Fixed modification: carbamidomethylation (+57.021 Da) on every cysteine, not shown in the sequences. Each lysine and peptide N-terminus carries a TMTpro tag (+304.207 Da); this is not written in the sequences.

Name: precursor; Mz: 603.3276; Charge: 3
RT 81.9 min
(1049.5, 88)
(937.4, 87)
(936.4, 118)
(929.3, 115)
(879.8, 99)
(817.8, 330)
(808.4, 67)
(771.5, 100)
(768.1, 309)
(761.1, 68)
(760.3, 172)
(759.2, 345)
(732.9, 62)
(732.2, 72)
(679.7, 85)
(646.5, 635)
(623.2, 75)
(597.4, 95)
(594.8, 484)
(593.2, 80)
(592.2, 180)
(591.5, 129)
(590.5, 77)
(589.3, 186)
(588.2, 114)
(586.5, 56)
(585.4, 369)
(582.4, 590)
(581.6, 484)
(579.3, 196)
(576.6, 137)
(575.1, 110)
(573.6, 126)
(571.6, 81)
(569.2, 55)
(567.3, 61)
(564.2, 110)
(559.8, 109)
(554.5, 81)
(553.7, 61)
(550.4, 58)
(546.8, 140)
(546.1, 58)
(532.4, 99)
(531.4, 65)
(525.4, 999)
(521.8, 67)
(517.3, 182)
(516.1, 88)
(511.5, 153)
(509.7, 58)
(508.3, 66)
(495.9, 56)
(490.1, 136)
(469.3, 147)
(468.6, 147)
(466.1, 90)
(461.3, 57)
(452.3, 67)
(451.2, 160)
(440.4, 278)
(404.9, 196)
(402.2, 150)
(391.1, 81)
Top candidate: VCPFAGILEN(+0.98)GAVR
ID confidence: near certain, 98%
Chemical formula: C74[13C]7H131N19[15N]2O23S
Monoisotopic mass: 1806.9623 Da
Mass error: -0.7 ppm
Explained intensity: 42%
Backbone bonds with an ion: 10 of 13
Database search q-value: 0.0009
Observed mass: 1806.961 Da
Labelled peaks: y(4) = 402.2, y(5) = 517.3, b(7)(2+) = 525.4, b(2) = 564.2, b(8)(2+) = 581.6, precursor-H2O(3+) = 597.4, y(12)(2+) = 623.2, b(9)(2+) or y(6) = 646.5, y(7) = 759.2, y(7) isotope = 760.3, b(12)(2+) = 768.1, b(4) = 808.4, b(13)(2+) = 817.8, y(9) = 929.3, b(6) = 936.4, b(6) isotope = 937.4, b(7) = 1049.5

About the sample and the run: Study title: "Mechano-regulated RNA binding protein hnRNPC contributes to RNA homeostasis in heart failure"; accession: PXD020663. Derived from Homo sapiens. Proteolysis was carried out with trypsin. Instrument and fragmentation method: Orbitrap Fusion Lumos, CID. Low-resolution MS/MS; allow 0.5 m/z on fragment masses.